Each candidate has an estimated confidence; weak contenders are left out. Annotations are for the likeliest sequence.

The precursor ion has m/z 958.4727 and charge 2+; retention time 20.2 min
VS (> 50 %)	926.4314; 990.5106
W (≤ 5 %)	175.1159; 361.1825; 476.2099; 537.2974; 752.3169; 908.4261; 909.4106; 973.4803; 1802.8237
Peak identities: 175.12 y1+, 990.51 y7+, 926.43 b9+, 973.48 y7-NH3+, 908.43 b9-H2O+
Candidate: (ac)-MATEIGSPPRFFHMPR
Assignment confidence: 50%
Observed mass: 1914.931 Da

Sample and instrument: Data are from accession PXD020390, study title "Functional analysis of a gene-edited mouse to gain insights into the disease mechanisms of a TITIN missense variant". Organism of origin: Mus musculus. The sample: material: heart. The sample was digested using trypsin. Data were collected on Q Exactive.